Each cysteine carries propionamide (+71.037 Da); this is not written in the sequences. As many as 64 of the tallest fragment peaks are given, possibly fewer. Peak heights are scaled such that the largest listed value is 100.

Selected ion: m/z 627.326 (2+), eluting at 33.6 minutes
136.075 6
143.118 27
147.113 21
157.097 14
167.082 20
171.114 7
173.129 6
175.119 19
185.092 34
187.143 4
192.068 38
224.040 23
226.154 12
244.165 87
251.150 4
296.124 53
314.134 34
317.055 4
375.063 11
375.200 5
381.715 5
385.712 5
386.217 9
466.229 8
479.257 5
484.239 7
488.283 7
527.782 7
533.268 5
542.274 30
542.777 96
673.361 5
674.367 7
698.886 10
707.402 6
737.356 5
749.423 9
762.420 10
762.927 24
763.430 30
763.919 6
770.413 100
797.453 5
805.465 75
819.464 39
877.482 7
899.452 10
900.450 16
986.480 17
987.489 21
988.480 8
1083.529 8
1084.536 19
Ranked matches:
1. GLPSEPGQLAER (0.99)
Mods: none
Calculated monoisotopic mass: 1252.6412 Da
Bonds covered: 8 of 11
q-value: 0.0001
Organism: Mus musculus
Observed mass: 1252.637 Da
Order taken from the database: G1-L2, G7-Q8, A10-E11
Ions assigned:
136.075 6 unknown
143.118 27 a2
147.113 21 unknown
157.097 14 unknown
167.082 20 unknown
171.114 7 b2
173.129 6 unknown
175.119 19 y1
185.092 34 unknown
187.143 4 unknown
192.068 38 unknown
224.040 23 unknown
226.154 12 unknown
244.165 87 unknown
251.150 4 unknown
296.124 53 internal-PSE-18
314.134 34 internal-PSE
317.055 4 unknown
375.063 11 unknown
375.200 5 y3
381.715 5 unknown
385.712 5 y7^2
386.217 9 unknown
466.229 8 b5-18
479.257 5 unknown
484.239 7 b5
488.283 7 y4
527.782 7 unknown
533.268 5 y10-18^2
542.274 30 y10^2
542.777 96 unknown
673.361 5 y6
674.367 7 unknown
698.886 10 unknown
707.402 6 unknown
737.356 5 unknown
749.423 9 unknown
762.420 10 unknown
762.927 24 unknown
763.430 30 unknown
763.919 6 unknown
770.413 100 y7
797.453 5 unknown
805.465 75 unknown
819.464 39 unknown
877.482 7 unknown
899.452 10 y8
900.450 16 unknown
986.480 17 y9
987.489 21 unknown
988.480 8 unknown
1083.529 8 y10
1084.536 19 unknown

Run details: Sample source (organism): Mus musculus. Experimental condition: strain: NIH-3T3; material: fibroblast cells; treatment: retroviral transduction of ARHGAP36-LAP; time: 24 hours after transduction; medium: DMEM with 10% calf serum; extract: LAP tandem affinity purification (anti-GFP and S-protein beads), on-bead digest. The proteins were cleaved with trypsin.